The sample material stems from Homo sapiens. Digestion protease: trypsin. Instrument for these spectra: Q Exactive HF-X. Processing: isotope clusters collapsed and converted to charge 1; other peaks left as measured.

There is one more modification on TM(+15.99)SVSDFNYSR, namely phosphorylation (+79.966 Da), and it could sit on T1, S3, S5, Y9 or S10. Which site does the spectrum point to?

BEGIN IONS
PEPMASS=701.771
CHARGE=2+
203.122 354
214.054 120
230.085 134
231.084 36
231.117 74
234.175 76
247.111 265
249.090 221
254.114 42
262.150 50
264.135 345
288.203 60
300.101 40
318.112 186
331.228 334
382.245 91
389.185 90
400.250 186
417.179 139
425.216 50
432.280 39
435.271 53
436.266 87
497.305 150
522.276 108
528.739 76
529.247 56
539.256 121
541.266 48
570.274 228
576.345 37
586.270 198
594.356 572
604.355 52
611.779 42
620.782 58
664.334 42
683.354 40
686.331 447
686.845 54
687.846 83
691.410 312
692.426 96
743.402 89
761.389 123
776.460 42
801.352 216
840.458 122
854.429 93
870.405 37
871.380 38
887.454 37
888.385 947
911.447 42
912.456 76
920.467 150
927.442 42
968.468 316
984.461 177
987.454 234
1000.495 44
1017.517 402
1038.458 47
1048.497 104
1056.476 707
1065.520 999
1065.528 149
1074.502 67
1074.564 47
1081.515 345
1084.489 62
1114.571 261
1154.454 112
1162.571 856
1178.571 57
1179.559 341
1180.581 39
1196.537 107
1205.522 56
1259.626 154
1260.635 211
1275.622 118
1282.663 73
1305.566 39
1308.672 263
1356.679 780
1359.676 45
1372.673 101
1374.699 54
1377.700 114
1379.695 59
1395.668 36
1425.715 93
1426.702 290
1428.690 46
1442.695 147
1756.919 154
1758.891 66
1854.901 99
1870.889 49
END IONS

The peptide is TM(+15.99)S(+79.97)VSDFNYSR; the site is S3. Judged by b2 at 249.090 and y9 at 1154.454, the fit is to S3 and not to T1. With the modification on S3 there is a fit to y7 at 888.385 and y8 at 987.454; with it on S5 there is not. The evidence from y5 at 686.331, y7 at 888.385 and y8 at 987.454 fits S3 and not Y9.

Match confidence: firm
Annotation: 262.150 = y2, 425.216 = y3, 539.256 = y4, 686.331 = y5, 801.352 = y6, 888.385 = y7, 987.454 = y8, 1154.454 = y9, 249.090 = b2, 1056.476 = y9-H3PO4, 528.739 = y9-H3PO4 2+, 231.084 = b2-H2O, 318.112 = b3-H3PO4, 417.179 = b4-H3PO4